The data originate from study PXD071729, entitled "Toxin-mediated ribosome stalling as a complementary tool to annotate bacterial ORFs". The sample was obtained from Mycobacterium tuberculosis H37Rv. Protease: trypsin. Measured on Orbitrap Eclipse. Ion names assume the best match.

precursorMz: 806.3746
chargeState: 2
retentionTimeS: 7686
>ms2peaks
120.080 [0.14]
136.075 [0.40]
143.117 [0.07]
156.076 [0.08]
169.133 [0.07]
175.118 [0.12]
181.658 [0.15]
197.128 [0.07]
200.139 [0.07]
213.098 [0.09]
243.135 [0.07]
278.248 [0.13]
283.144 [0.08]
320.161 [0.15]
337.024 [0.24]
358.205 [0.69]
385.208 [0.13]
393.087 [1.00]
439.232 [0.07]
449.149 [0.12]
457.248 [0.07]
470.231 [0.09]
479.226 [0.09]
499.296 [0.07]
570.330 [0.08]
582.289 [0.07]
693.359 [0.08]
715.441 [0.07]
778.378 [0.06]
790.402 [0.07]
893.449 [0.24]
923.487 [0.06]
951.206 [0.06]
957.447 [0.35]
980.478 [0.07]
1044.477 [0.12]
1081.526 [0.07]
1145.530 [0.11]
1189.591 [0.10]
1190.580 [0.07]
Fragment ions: Imm-F = 120.080, Imm-Y = 136.075, y1 = 156.076, y2 = 213.098, b3 = 320.161, y5 = 470.231, y10(2+) = 479.226, y10-CH4SO = 893.449, y10 = 957.447, y11-CH4SO = 980.478, y11 = 1044.477, y12-CH4SO = 1081.526, y12 = 1145.530
Peptide: VGYFTSPGSM(+15.99)VSAVGH
Confidence: probable
Elemental formula: C71H106N18O23S | Calculated monoisotopic mass: 1610.7399 Da | Error: -3.3 ppm | Explained intensity: 33% | Source protein: Phenolphthiocerol/phthiocerol polyketide synthase subunit E (ppsE, P9WQE1) | Protein's organism: Mycobacterium tuberculosis | Measured neutral mass: 1610.735 Da | Specificity: one end was not made by the enzyme